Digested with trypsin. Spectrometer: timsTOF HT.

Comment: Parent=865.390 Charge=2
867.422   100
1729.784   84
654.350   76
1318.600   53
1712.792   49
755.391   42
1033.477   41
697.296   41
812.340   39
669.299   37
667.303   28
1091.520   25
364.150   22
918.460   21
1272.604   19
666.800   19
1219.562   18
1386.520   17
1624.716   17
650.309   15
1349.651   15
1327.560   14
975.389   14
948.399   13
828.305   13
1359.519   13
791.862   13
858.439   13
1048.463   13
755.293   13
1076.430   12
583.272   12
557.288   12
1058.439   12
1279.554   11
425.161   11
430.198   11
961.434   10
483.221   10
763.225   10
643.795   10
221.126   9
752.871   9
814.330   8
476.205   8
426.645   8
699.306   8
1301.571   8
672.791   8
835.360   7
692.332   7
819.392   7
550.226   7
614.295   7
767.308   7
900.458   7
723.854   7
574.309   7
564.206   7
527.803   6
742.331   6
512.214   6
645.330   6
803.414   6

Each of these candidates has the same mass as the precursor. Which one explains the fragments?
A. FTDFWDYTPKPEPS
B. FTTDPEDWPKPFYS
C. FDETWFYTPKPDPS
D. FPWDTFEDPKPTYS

Which one? A, FTDFWDYTPKPEPS. Totals of matched b and y ions: 14 for A, 2 for B, 2 for C and 2 for D.

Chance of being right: 0.99
Identified fragments: 557.288 [y5] | 654.350 [y6] | 755.391 [y7] | 918.460 [y8] | 1033.477 [y9] | 1219.562 [y10] | 791.862 [y13^2] | 364.150 [b3] | 697.296 [b5] | 812.340 [b6] | 975.389 [b7] | 1076.430 [b8] | 1301.571 [b10] | 1624.716 [b13] | 900.458 [y8-18] | 1058.439 [b8-18] | 221.126 [a2] | 669.299 [a5] | 550.226 [int TDFW] | 564.206 [int DFWD]